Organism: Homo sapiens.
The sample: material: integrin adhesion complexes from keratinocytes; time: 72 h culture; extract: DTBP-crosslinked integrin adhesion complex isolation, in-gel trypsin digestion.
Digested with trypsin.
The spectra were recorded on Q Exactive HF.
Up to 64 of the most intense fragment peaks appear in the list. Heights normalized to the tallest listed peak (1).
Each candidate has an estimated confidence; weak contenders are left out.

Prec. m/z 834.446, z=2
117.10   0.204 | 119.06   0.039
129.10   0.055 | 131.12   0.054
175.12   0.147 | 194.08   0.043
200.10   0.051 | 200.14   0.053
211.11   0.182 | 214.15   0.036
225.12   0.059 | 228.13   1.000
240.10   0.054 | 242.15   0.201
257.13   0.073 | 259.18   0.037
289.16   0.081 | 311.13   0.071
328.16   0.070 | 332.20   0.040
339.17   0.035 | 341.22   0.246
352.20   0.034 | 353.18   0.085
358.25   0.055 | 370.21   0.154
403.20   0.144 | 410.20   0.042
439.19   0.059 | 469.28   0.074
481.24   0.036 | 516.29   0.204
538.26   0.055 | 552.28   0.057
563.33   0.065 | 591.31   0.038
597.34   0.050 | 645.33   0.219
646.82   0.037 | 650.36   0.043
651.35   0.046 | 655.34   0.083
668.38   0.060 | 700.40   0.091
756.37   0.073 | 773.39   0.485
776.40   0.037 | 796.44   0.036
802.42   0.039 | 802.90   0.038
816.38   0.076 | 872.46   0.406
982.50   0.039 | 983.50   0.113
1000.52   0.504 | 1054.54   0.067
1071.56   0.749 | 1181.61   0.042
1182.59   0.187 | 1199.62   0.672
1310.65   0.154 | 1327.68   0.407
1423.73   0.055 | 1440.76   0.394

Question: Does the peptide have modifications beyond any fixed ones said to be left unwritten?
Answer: None.

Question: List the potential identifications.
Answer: VQLQQAQVQELNNR, 99%

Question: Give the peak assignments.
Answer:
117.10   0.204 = ? | 119.06   0.039 = ?
129.10   0.055 = ? | 131.12   0.054 = ?
175.12   0.147 = y1 | 194.08   0.043 = ?
200.10   0.051 = QA internal | 200.14   0.053 = a2
211.11   0.182 = b2-NH3 | 214.15   0.036 = QL-CO internal
225.12   0.059 = ? | 228.13   1.000 = b2
240.10   0.054 = ? | 242.15   0.201 = QL internal
257.13   0.073 = QQ internal | 259.18   0.037 = ?
289.16   0.081 = y2 | 311.13   0.071 = ?
328.16   0.070 = QQA internal | 332.20   0.040 = ?
339.17   0.035 = ? | 341.22   0.246 = b3
352.20   0.034 = ? | 353.18   0.085 = ?
358.25   0.055 = ? | 370.21   0.154 = QLQ internal
403.20   0.144 = y3 | 410.20   0.042 = ?
439.19   0.059 = ? | 469.28   0.074 = b4
481.24   0.036 = ? | 516.29   0.204 = y4
538.26   0.055 = ? | 552.28   0.057 = ?
563.33   0.065 = ? | 591.31   0.038 = y10-H2O++
597.34   0.050 = b5 | 645.33   0.219 = y5
646.82   0.037 = ? | 650.36   0.043 = b6-H2O
651.35   0.046 = b6-NH3 | 655.34   0.083 = y11-H2O++
668.38   0.060 = b6 | 700.40   0.091 = ?
756.37   0.073 = y6-NH3 | 773.39   0.485 = y6
776.40   0.037 = y13-NH3++ | 796.44   0.036 = b7
802.42   0.039 = ? | 802.90   0.038 = ?
816.38   0.076 = ? | 872.46   0.406 = y7
982.50   0.039 = y8-H2O | 983.50   0.113 = y8-NH3
1000.52   0.504 = y8 | 1054.54   0.067 = y9-NH3
1071.56   0.749 = y9 | 1181.61   0.042 = y10-H2O
1182.59   0.187 = y10-NH3 | 1199.62   0.672 = y10
1310.65   0.154 = y11-NH3 | 1327.68   0.407 = y11
1423.73   0.055 = y12-NH3 | 1440.76   0.394 = y12

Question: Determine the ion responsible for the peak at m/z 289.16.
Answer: Ion: y2. m/z: 289.16. Corresponds to the last 2 residues (NR), charge 1+.

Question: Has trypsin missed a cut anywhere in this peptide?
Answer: No missed sites.

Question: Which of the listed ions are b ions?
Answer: b2, b3, b4, b5, b6 and b7.

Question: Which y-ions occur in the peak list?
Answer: y1, y2, y3, y4, y5, y6, y7, y8, y9, y10, y11 and y12.